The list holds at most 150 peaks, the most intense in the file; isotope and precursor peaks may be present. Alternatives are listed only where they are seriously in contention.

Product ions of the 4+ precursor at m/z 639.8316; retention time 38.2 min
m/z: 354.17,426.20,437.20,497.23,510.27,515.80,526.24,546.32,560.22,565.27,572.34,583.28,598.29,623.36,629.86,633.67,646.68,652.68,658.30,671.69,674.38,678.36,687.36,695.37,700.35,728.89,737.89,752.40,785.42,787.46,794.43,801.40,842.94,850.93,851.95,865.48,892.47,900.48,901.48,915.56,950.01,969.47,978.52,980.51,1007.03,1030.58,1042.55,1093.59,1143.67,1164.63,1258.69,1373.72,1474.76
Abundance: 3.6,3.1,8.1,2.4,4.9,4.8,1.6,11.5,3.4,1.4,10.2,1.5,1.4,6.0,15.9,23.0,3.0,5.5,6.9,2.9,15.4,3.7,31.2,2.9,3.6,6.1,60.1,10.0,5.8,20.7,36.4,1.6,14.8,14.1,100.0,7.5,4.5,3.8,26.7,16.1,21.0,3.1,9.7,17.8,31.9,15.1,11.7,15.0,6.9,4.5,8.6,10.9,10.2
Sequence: ELETAGGPVDLTDDLDKLQGKWR, 99%
Calculated monoisotopic mass: 2555.2867 Da; Explained intensity: 83%; Bond coverage: 16 of 22; Measured neutral mass: 2555.297 Da
What each peak is: 546.32 y4 | 674.38 y5 | 787.46 y6 | 915.56 y7 | 1030.58 y8 | 515.80 y8 2+ | 1143.67 y9 | 572.34 y9 2+ | 1258.69 y10 | 629.86 y10 2+ | 1373.72 y11 | 687.36 y11 2+ | 1474.76 y12 | 737.89 y12 2+ | 794.43 y13 2+ | 851.95 y14 2+ | 901.48 y15 2+ | 950.01 y16 2+ | 633.67 y16 3+ | 978.52 y17 2+ | 652.68 y17 3+ | 1007.03 y18 2+ | 671.69 y18 3+ | 1042.55 y19 2+ | 695.37 y19 3+ | 658.30 b7 | 969.47 b10 | 678.36 y11-H2O 2+ | 728.89 y12-H2O 2+ | 785.42 y13-H2O 2+ | 842.94 y14-H2O 2+ | 892.47 y15-H2O 2+ | 354.17 b3-H2O | 583.28 b6-H2O

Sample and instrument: The sample was taken from Arabidopsis thaliana. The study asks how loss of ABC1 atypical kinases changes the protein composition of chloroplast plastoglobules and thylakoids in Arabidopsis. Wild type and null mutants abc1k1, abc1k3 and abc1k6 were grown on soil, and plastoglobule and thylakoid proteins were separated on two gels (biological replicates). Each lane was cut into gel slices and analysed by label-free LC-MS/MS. The sample: strain: Col-0; time: 2.5 weeks growth; medium: soil, 16 hour photoperiod. Digestion was done with trypsin. Instrument used: Q Exactive.